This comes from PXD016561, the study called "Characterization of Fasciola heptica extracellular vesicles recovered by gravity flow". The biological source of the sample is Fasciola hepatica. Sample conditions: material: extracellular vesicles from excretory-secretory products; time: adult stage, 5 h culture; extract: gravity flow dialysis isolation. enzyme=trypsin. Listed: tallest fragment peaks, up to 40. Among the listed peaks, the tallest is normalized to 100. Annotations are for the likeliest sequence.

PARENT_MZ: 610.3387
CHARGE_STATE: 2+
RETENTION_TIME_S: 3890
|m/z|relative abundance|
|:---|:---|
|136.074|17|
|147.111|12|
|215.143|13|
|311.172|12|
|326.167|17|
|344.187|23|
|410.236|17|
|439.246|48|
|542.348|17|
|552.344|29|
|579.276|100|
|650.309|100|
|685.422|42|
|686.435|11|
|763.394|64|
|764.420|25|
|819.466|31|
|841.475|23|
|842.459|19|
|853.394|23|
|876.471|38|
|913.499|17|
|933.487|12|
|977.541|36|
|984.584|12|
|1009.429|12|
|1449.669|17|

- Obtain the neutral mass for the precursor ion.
  A neutral mass of 1218.663 Da follows from (m/z − 1.00728) × 2.

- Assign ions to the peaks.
  y1	147.111
a2	215.143
b3-H2O	326.167
b3	344.187
b4-H2O	439.246
b5-H2O	552.344
y5	579.276
y6	650.309
y7	763.394
y8	876.471
y9	977.541

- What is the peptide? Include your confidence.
  EITILAPSTM[+15.9949]K, probability 90%

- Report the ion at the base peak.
  m/z 650.309 is labelled y6, which refers to the last 6 residues (APSTMK), charge 1+.

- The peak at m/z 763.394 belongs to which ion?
  At m/z 763.394: y7, corresponding to the last 7 residues (LAPSTMK), charge 1+.

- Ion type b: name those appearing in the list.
  b3.